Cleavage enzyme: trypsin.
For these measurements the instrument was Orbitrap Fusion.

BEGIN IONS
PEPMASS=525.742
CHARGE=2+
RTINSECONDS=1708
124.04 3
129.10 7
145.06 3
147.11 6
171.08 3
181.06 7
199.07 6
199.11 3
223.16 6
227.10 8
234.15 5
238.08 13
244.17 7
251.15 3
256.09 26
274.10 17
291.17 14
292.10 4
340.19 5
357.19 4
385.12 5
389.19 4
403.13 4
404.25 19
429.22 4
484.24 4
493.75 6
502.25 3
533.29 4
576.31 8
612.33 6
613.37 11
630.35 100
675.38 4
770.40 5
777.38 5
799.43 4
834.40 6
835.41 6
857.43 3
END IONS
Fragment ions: y6 at 630.35 | b3-H2O at 256.09 | y4 at 404.25 | b3 at 274.10 | y3 at 291.17 | int(PE) at 227.10 | y1-H2O at 129.10 | y8 13C at 835.41 | y8 at 834.40 | b2-H2O at 199.07 | precursor-CH4SO 2+ at 493.75 | y1 at 147.11 | y6-H2O at 612.33 | int(PEL) at 340.19 | y2 at 234.15 | y7 at 777.38 | y8-CH4SO at 770.40 | y7 2+ at 389.19 | y7-CH4SO 2+ at 357.19 | int(PELGS) at 484.24 | b4-H2O at 403.13 | y5 at 533.29 | int(SGM(+15.99)) at 292.10 | int(PE-CO) at 199.11 | y9-CH4SO at 857.43 | int(SG) at 145.06
Top hit: (+42.01)-SSGM(+15.99)PELGSK
Match probability: 99%
Modifications: acetylation on the N-terminus and oxidation on M4; Elemental formula: C42H71N11O18S; Bonds covered: 8 of 9; Measured neutral mass: 1049.469 Da; Residues the ladder does not order: S1-S2